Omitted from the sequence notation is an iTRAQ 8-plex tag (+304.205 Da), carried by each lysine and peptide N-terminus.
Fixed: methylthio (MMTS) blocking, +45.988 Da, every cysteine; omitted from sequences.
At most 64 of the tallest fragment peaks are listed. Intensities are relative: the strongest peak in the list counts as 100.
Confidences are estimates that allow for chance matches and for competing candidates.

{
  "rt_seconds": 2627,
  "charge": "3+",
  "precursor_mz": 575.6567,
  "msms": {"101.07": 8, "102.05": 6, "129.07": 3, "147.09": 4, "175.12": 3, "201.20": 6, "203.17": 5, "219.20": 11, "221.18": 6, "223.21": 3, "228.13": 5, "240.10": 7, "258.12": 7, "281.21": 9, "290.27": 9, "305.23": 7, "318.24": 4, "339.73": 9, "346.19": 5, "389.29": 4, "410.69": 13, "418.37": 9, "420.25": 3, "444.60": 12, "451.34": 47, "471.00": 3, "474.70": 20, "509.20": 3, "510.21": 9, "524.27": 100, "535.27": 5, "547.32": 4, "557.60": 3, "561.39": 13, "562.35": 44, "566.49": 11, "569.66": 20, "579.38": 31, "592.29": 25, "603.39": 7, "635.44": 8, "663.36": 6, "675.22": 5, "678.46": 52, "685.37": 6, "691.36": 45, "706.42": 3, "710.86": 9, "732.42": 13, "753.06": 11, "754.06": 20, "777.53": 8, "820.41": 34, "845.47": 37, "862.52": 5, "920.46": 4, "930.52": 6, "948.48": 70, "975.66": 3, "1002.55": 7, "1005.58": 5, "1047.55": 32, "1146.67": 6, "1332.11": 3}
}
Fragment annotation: 451.34 (y1 +K), 579.38 (y2 +Q), 290.27 (y2 2+), 678.46 (y3 +V), 339.73 (y3 2+), 777.53 (y4 +V), 389.29 (y4 2+), 420.25 (b1 +D), 535.27 (b2 +N[Deamidated]), 592.29 (b3 +G), 691.36 (b4 +V), 820.41 (b5 +E), 410.69 (b5 2+), 948.48 (b6 +Q), 474.70 (b6 2+), 1047.55 (b7 +V), 524.27 (b7 2+), 1146.67 (b8 +V), 561.39 (y2-H2O), 562.35 (y2-NH3), 930.52 (b6-H2O), 663.36 (a4), 569.66 (precursor-H2O 3+)
Interpretation: DN[Deamidated]GVEQVVQK [very high, 99%]
Formula: C60[13C]14H125N19[15N]2O25
Monoisotopic mass: 1723.9566 Da
Error: -4.8 ppm
Bond coverage: 9 of 9
Precursor neutral mass: 1723.948 Da
Residues the ladder does not order: none

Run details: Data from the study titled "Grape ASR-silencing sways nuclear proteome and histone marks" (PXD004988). The sample was obtained from Vitis vinifera. Sample details: strain: 41B embryogenic cell line; material: nuclei of embryogenic suspension cells; medium: half-strength MS medium with glycerol, maltose and naphthoxyacetic acid; extract: NaCl fraction (nucleosolic proteins); itraq mix: wild type (4 channels) and VvMSA-RNAi (4 channels). Protease: trypsin. Mass spectrometer: LTQ Orbitrap Velos. Fragments were measured at unit resolution, so match them within 0.5 m/z.